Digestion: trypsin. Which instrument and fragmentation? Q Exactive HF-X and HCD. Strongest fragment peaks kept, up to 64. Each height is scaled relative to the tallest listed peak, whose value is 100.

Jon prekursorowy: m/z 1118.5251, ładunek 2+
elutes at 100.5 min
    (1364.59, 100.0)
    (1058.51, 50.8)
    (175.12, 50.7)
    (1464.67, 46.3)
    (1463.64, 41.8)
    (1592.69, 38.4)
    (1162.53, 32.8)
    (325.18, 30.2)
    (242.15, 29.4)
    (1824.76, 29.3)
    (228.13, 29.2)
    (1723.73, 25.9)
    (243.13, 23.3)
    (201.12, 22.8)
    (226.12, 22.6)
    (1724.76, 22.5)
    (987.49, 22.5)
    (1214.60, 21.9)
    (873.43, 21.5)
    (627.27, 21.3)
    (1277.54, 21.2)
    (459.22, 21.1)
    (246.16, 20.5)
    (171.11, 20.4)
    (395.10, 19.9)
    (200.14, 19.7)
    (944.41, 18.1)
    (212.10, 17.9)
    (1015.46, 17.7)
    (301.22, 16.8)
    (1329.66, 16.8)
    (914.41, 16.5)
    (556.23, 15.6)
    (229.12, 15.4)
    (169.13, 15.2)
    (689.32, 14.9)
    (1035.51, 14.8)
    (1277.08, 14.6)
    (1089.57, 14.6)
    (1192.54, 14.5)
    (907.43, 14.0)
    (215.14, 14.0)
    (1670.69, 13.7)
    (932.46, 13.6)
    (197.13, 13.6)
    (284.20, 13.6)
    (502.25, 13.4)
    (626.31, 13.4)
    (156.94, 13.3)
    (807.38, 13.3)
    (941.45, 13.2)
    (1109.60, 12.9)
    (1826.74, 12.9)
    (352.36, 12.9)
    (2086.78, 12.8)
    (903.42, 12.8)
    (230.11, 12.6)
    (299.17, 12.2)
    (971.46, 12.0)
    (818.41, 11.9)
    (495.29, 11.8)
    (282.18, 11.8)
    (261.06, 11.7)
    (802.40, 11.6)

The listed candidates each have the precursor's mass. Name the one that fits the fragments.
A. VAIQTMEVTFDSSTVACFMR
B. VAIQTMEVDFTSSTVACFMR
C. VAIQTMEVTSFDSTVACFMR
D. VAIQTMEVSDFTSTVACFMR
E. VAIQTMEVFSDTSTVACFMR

D: VAIQTMEVSDFTSTVACFMR.

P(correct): 99%
Peaks accounted for: y(1) = 175.12, y(4) = 556.23, y(5) = 627.27, y(8) = 914.41, y(9) = 1015.46, y(10) = 1162.53, y(11) = 1277.54, y(12) = 1364.59, y(13) = 1463.64, y(14) = 1592.69, y(15) = 1723.73, y(16) = 1824.76, b(2) = 171.11, b(3) = 284.20, b(5)-H2O = 495.29